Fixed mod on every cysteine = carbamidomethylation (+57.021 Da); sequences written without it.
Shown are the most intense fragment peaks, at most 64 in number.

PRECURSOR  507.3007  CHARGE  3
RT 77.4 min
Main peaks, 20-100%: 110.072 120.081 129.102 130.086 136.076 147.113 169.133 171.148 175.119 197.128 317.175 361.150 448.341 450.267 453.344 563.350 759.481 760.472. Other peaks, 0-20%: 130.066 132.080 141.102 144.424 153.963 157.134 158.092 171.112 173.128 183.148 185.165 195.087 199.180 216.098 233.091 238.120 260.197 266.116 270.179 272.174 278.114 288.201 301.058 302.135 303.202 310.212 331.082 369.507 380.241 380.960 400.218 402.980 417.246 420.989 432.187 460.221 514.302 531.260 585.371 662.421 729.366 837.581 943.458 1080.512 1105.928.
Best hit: VVYNTALPVIFGVK
Certainty: good
Lower-ranked matches: none close
Monoisotopic mass: 1518.8810 Da; Precursor error: -0.5 ppm; Intensity explained: 45%; Cleavages seen: 6 of 13; Protein match: Sulfide:quinone oxidoreductase, mitochondrial (LOC100577145, A0A7M7G8W4); Protein positions: 225-238
Matched peaks: 120.081 imm. F, 129.102 y1-18, 130.086 y1-17, 136.076 imm. Y, 147.113 y1, 171.148 a2, 303.202 y3, 310.212 int(LPV), 380.241 y7(2+), 400.218 int(NTAL), 417.246 int(VIFG), 450.267 y4, 514.302 int(PVIFG), 563.350 y5, 662.421 y6, 759.481 y7

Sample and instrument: This one is from Apis mellifera. Digestion: trypsin. Source instrument: Q Exactive.